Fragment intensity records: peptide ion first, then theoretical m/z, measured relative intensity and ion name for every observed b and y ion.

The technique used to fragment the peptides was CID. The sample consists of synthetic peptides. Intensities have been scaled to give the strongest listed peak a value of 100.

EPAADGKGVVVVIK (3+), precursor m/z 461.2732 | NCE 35
> (147.113, 4%) [y1]
> (229.670, 9%) [y4 2+]
> (260.197, 15%) [y2]
> (279.205, 39%) [y5 2+]
> (328.739, 10%) [y6 2+]
> (357.250, 13%) [y7 2+]
> (359.265, 21%) [y3]
> (369.177, 2%) [b4]
> (413.209, 2%) [b9 2+]
> (421.297, 3%) [y8 2+]
> (449.808, 87%) [y9 2+]
> (484.204, 3%) [b5]
> (507.321, 66%) [y10 2+]
> (512.277, 1%) [b11 2+]
> (541.225, 2%) [b6]
> (542.840, 33%) [y11 2+]
> (557.402, 81%) [y5]
> (578.358, 100%) [y12 2+]
> (618.353, 1%) [b13 2+]
> (626.885, 1%) [y13 2+]
> (656.471, 6%) [y6]
> (669.320, 2%) [b7]
> (713.492, 7%) [y7]

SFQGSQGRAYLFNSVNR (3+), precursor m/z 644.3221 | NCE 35
> (235.108, 6%) [b2]
> (289.162, 3%) [y2]
> (363.166, 4%) [b3]
> (368.690, 4%) [y6 2+]
> (388.230, 10%) [y3]
> (420.188, 2%) [b4]
> (425.233, 6%) [y7 2+]
> (460.223, 5%) [b9 2+]
> (475.262, 16%) [y4]
> (507.220, 4%) [b5]
> (541.754, 24%) [b10 2+]
> (589.305, 49%) [y5]
> (598.296, 56%) [b11 2+]
> (620.333, 3%) [y10 2+]
> (635.278, 12%) [b6]
> (671.831, 27%) [b12 2+]
> (712.873, 8%) [y12 2+]
> (728.852, 17%) [b13 2+]
> (736.374, 42%) [y6]
> (756.389, 12%) [y13 2+]
> (772.368, 14%) [b14 2+]
> (784.900, 83%) [y14 2+]
> (821.902, 8%) [b15 2+]
> (849.458, 100%) [y7]
> (878.924, 6%) [b16 2+]
> (919.438, 3%) [b9]
> (1012.521, 3%) [y8]
> (1082.501, 4%) [b10]
> (1083.558, 5%) [y9]
> (1195.585, 3%) [b11]

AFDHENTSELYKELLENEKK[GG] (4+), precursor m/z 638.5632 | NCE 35
> (219.113, 4%) [b2]
> (259.650, 2%) [y3 2+]
> (261.156, 8%) [y1]
> (316.672, 10%) [y4 2+]
> (334.140, 2%) [b3]
> (357.646, 2%) [b6 2+]
> (372.868, 3%) [y8 3+]
> (381.193, 7%) [y5 2+]
> (389.251, 12%) [y2]
> (408.170, 11%) [b7 2+]
> (415.566, 1%) [y9 3+]
> (437.735, 14%) [y6 2+]
> (451.686, 9%) [b8 2+]
> (469.921, 3%) [y10 3+]
> (471.199, 4%) [b4]
> (494.277, 3%) [y7 2+]
> (507.615, 22%) [y11 3+]
> (516.207, 15%) [b9 2+]
> (518.293, 16%) [y3]
> (522.235, 1%) [b13 3+]
> (550.630, 6%) [y12 3+]
> (558.798, 7%) [y8 2+]
> (559.930, 7%) [b14 3+]
> (572.749, 18%) [b10 2+]
> (579.640, 7%) [y13 3+]
> (597.625, 8%) [b15 3+]
> (600.241, 6%) [b5]
> (613.323, 8%) [y14 3+]
> (622.846, 30%) [y9 2+]
> (632.336, 33%) [y4]
> (654.281, 3%) [b11 2+]
> (678.653, 3%) [b17 3+]
> (704.378, 45%) [y10 2+]
> (714.284, 5%) [b6]
> (718.328, 2%) [b12 2+]
> (721.667, 7%) [b18 3+]
> (740.038, 4%) [y17 3+]
> (760.920, 29%) [y11 2+]
> (761.379, 83%) [y5]
> (764.366, 2%) [b19 3+]
> (778.380, 21%) [y18 3+]
> (782.849, 24%) [b13 2+]
> (815.332, 12%) [b7]
> (825.441, 70%) [y12 2+]
> (827.403, 6%) [y19 3+]
> (839.391, 100%) [b14 2+]
> (868.957, 14%) [y13 2+]
> (874.463, 3%) [y6]
> (895.933, 46%) [b15 2+]
> (902.364, 7%) [b8]
> (960.455, 27%) [b16 2+]
> (987.547, 1%) [y7]
> (1017.476, 5%) [b17 2+]
> (1031.406, 20%) [b9]
> (1081.997, 8%) [b18 2+]
> (1144.491, 9%) [b10]
> (1307.554, 9%) [b11]

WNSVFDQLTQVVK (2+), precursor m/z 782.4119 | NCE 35
> (246.181, 4%) [y2]
> (301.130, 15%) [b2]
> (345.250, 13%) [y3]
> (388.162, 6%) [b3]
> (473.308, 16%) [y4]
> (487.230, 4%) [b4]
> (539.301, 2%) [y9 2+]
> (574.356, 31%) [y5]
> (632.351, 5%) [y11 2+]
> (634.298, 4%) [b5]
> (687.440, 15%) [y6]
> (689.372, 2%) [y12 2+]
> (749.325, 12%) [b6]
> (815.499, 26%) [y7]
> (877.384, 2%) [b7]
> (930.525, 39%) [y8]
> (990.468, 7%) [b8]
> (1077.594, 100%) [y9]
> (1091.516, 5%) [b9]
> (1176.662, 20%) [y10]
> (1219.574, 9%) [b10]
> (1263.694, 51%) [y11]
> (1318.643, 7%) [b11]
> (1377.737, 4%) [y12]
> (1417.711, 19%) [b12]

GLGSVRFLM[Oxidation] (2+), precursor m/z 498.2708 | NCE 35
> (166.053, 17%) [y1]
> (171.113, 15%) [b2]
> (228.134, 6%) [b3]
> (279.137, 11%) [y2]
> (315.166, 9%) [b4]
> (341.191, 4%) [y5 2+]
> (359.206, 2%) [b7 2+]
> (384.707, 26%) [y6 2+]
> (413.218, 55%) [y7 2+]
> (414.235, 13%) [b5]
> (415.748, 9%) [b8 2+]
> (426.206, 15%) [y3]
> (469.760, 26%) [y8 2+]
> (570.336, 15%) [b6]
> (582.307, 51%) [y4]
> (681.375, 49%) [y5]
> (717.404, 13%) [b7]
> (768.407, 17%) [y6]
> (825.429, 100%) [y7]
> (830.488, 64%) [b8]

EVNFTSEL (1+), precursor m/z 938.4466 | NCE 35
> (343.161, 5%) [b3]
> (348.177, 2%) [y3]
> (449.224, 7%) [y4]
> (490.230, 16%) [b4]
> (591.277, 38%) [b5]
> (596.293, 15%) [y5]
> (678.309, 21%) [b6]
> (710.336, 28%) [y6]
> (807.352, 100%) [b7]

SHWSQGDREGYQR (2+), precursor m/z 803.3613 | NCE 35
> (225.098, 9%) [b2]
> (303.178, 2%) [y2]
> (404.707, 6%) [y6 2+]
> (411.178, 64%) [b3]
> (462.220, 2%) [y7 2+]
> (490.731, 2%) [y8 2+]
> (498.210, 11%) [b4]
> (523.262, 77%) [y4]
> (554.760, 9%) [y9 2+]
> (598.276, 13%) [y10 2+]
> (626.268, 15%) [b5]
> (652.305, 100%) [y5]
> (683.290, 13%) [b6]
> (691.316, 47%) [y11 2+]
> (716.305, 34%) [b12 2+]
> (759.845, 43%) [y12 2+]
> (798.317, 9%) [b7]
> (808.406, 32%) [y6]
> (954.418, 15%) [b8]
> (980.454, 2%) [y8]
> (1083.460, 53%) [b9]
> (1140.482, 2%) [b10]
> (1195.545, 4%) [y10]
> (1303.545, 6%) [b11]
> (1431.604, 34%) [b12]

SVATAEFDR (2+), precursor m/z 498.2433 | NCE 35
> (175.119, 4%) [y1]
> (187.108, 23%) [b2]
> (258.145, 10%) [b3]
> (290.146, 3%) [y2]
> (359.193, 12%) [b4]
> (369.674, 2%) [y6 2+]
> (405.193, 14%) [y7 2+]
> (430.230, 8%) [b5]
> (437.214, 13%) [y3]
> (454.727, 3%) [y8 2+]
> (559.272, 5%) [b6]
> (566.257, 26%) [y4]
> (637.294, 29%) [y5]
> (706.341, 2%) [b7]
> (738.342, 31%) [y6]
> (809.379, 100%) [y7]
> (821.368, 2%) [b8]

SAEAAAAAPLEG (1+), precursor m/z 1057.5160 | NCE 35
> (415.219, 9%) [y4]
> (486.256, 11%) [y5]
> (501.230, 5%) [b6]
> (557.293, 2%) [y6]
> (572.267, 19%) [b7]
> (628.330, 5%) [y7]
> (643.305, 100%) [b8]
> (699.367, 2%) [y8]
> (770.404, 3%) [y9]
> (853.441, 12%) [b10]
> (899.447, 1%) [y10]
> (982.484, 65%) [b11]

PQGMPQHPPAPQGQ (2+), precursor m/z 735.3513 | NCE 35
> (226.119, 10%) [b2]
> (283.140, 15%) [b3]
> (414.181, 19%) [b4]
> (429.209, 25%) [y4]
> (500.246, 2%) [y5]
> (511.233, 1%) [b5]
> (521.250, 1%) [b10 2+]
> (528.765, 4%) [y10 2+]
> (569.777, 1%) [b11 2+]
> (597.299, 6%) [y6]
> (622.796, 4%) [y12 2+]
> (633.806, 22%) [b12 2+]
> (639.292, 7%) [b6]
> (662.317, 14%) [b13 2+]
> (686.825, 31%) [y13 2+]
> (694.352, 100%) [y7]
> (776.351, 72%) [b7]
> (831.411, 10%) [y8]
> (873.404, 4%) [b8]
> (970.456, 1%) [b9]
> (1041.493, 40%) [b10]
> (1056.522, 69%) [y10]
> (1138.546, 1%) [b11]
> (1187.563, 3%) [y11]
> (1244.584, 16%) [y12]
> (1266.605, 1%) [b12]
> (1323.626, 1%) [b13]

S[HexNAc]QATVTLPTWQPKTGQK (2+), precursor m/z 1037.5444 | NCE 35
> (332.193, 1%) [y3]
> (433.241, 4%) [y4]
> (585.817, 2%) [y10 2+]
> (658.388, 27%) [y6]
> (692.883, 4%) [y12 2+]
> (742.417, 6%) [y13 2+]
> (786.447, 6%) [y7]
> (791.378, 1%) [b6]
> (792.941, 7%) [y14 2+]
> (828.459, 17%) [y15 2+]
> (871.952, 4%) [b14 2+]
> (892.489, 1%) [y16 2+]
> (900.462, 3%) [b15 2+]
> (904.462, 3%) [b7]
> (964.492, 2%) [b16 2+]
> (972.526, 7%) [y8]
> (1001.515, 4%) [b8]
> (1073.574, 1%) [y9]
> (1170.627, 100%) [y10]
> (1283.711, 16%) [y11]
> (1384.758, 21%) [y12]
> (1483.827, 4%) [y13]
> (1584.874, 2%) [y14]
> (1641.848, 1%) [b13]
> (1742.896, 2%) [b14]

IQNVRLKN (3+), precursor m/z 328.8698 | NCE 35
> (131.081, 2%) [y2 2+]
> (133.061, 3%) [y1]
> (242.150, 9%) [b2]
> (306.185, 2%) [b5 2+]
> (315.208, 5%) [y5 2+]
> (362.727, 1%) [b6 2+]
> (372.230, 52%) [y6 2+]
> (374.240, 1%) [y3]
> (426.774, 16%) [b7 2+]
> (436.259, 100%) [y7 2+]
> (530.341, 1%) [y4]
> (611.362, 3%) [b5]

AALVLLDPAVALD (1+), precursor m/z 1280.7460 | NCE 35
> (468.318, 4%) [b5]
> (581.402, 7%) [b6]
> (585.324, 32%) [y6]
> (696.429, 19%) [b7]
> (700.351, 9%) [y7]
> (793.482, 4%) [b8]
> (813.435, 4%) [y8]
> (864.519, 25%) [b9]
> (926.519, 6%) [y9]
> (963.587, 95%) [b10]
> (1025.588, 2%) [y10]
> (1034.625, 100%) [b11]
> (1138.672, 3%) [y11]
> (1147.708, 99%) [b12]

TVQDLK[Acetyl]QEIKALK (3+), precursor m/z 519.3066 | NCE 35
> (201.123, 9%) [b2]
> (329.182, 1%) [b3]
> (500.314, 3%) [y8 2+]
> (557.293, 3%) [b5]
> (614.369, 16%) [y10 2+]
> (678.398, 100%) [y11 2+]
> (727.932, 3%) [y12 2+]